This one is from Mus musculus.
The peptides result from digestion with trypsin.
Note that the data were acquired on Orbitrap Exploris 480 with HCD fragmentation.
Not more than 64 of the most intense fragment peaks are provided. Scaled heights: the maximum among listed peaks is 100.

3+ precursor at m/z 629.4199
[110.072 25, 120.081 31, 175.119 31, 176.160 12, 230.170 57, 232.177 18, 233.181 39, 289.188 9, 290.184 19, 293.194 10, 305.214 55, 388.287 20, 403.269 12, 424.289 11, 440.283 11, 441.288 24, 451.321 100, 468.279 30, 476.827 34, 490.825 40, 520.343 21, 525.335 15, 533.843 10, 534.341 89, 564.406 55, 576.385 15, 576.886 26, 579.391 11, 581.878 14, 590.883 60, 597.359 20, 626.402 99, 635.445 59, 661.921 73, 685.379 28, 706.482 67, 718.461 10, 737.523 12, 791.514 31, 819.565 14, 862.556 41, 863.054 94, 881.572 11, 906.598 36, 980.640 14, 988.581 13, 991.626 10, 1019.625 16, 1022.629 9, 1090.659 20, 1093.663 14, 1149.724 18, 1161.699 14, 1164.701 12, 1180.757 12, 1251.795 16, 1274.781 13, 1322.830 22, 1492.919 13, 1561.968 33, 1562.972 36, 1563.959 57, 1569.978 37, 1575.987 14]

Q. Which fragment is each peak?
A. 305.21 = tag ion; 441.29 = b3++; 451.32 = y1; 525.34 = b5-H2O++; 534.34 = b5++; 564.41 = y2; 661.92 = b7++; 718.46 = b8++; 737.52 = b1; 819.57 = y4; 881.57 = b3; 1149.72 = y8; 1322.83 = b7

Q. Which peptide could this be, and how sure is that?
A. [TMTpro]-K[TMTpro]SGSVVRLK[TMTpro] (fairly confident) / [TMTpro]-K[TMTpro]SGVSVRLK[TMTpro] (doubtful)

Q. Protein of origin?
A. Rho GTPase-activating protein 11A (Arhgap11a, Q80Y19), residues 88 to 96.

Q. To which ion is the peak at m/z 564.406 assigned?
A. m/z 564.406 represents y2, namely the last 2 residues (LK), charge 1+.